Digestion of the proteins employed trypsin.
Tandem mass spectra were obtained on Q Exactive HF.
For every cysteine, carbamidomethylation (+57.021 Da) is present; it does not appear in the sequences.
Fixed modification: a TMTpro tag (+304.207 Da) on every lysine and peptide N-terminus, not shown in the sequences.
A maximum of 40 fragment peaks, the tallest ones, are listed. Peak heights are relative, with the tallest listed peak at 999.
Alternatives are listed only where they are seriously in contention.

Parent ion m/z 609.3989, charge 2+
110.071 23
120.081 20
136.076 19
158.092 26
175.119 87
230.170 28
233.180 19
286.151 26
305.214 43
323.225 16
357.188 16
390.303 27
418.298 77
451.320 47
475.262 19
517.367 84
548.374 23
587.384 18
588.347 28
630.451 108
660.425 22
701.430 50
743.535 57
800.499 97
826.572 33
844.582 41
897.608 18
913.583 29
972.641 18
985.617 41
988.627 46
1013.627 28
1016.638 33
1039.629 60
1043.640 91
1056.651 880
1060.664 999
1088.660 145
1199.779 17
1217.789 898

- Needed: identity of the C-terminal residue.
  That is arginine (R).

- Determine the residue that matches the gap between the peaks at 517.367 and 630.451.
  Observed difference: 113.084. Matching residue: leucine or isoleucine (L/I). Residue mass: 113.084.

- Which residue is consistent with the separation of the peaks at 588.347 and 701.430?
  Here the gap is 113.083, a match for leucine or isoleucine (L/I) with its residue mass of 113.084.

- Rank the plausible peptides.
  LVIITAGAR, high, 99%

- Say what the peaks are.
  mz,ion
158.092,y1-NH3
175.119,y1
286.151,y3-NH3
305.214,whole tag
357.188,y4-NH3
390.303,a1
418.298,b1
475.262,y5
517.367,b2
588.347,y6
630.451,b3
701.430,y7
743.535,b4
800.499,y8
826.572,b5-H2O
844.582,b5
897.608,b6-H2O
972.641,b7
1217.789,p